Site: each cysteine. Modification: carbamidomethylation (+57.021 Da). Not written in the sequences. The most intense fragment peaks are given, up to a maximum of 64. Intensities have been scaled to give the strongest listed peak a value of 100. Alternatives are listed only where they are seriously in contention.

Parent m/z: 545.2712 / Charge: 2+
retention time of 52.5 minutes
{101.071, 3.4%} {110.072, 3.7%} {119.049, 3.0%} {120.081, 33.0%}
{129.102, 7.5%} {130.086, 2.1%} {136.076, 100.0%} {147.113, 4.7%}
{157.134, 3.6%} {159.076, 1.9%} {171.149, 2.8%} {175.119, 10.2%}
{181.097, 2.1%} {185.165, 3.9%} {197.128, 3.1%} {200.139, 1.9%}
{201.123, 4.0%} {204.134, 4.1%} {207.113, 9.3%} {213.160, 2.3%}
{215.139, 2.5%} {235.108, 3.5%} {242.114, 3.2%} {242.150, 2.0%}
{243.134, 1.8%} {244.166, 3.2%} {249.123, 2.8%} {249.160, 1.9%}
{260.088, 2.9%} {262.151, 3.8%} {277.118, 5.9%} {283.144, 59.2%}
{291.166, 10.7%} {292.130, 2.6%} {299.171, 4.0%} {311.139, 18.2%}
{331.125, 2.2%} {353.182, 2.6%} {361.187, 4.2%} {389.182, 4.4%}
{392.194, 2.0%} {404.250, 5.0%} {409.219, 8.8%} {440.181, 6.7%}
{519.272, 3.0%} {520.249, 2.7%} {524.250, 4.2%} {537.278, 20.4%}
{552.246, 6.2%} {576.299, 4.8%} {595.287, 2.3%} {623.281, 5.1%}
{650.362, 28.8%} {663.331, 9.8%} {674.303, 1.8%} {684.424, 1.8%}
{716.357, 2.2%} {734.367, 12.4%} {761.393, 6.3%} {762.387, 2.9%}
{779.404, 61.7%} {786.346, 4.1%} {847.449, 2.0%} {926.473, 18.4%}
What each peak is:
- 175.119: y1
- 262.151: y2
- 409.219: y3
- 537.278: y4
- 650.362: y5
- 779.404: y6
- 926.473: y7
- 311.139: b2
- 440.181: b3
- 392.194: y3-17
- 519.272: y4-18
- 520.249: y4-17
- 761.393: y6-18
- 283.144: a2
- 207.113: internal FS-28
- 215.139: internal EI-28
- 235.108: internal FS
- 242.150: internal IQ
- 243.134: internal EI
- 249.123: internal FE-28
- 277.118: internal FE
- 101.071: imm. Q
- 120.081: imm. F
- 136.076: imm. Y
Proposed peptide: YFEIQFSR (prob. 99%)
Molecular formula: C52H72N12O14 | Calculated mass: 1088.5291 Da | Explained intensity: 72% | Bond coverage: 7 of 7 | Protein's organism: Mus musculus

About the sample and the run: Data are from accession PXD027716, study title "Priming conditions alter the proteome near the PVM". The sample analysed here came from Mus musculus. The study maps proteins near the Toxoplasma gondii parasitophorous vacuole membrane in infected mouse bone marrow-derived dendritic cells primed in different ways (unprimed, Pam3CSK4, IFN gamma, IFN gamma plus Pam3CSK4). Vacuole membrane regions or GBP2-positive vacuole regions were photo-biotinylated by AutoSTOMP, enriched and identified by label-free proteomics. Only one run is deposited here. Conditions of this sample: strain: T. gondii ME49 expressing GFP and luciferase; material: bone marrow-derived dendritic cells; treatment: Toxoplasma gondii infection; time: 2 h post-infection. Digested with trypsin. For these measurements the instrument was Q Exactive HF and fragmentation was done by HCD.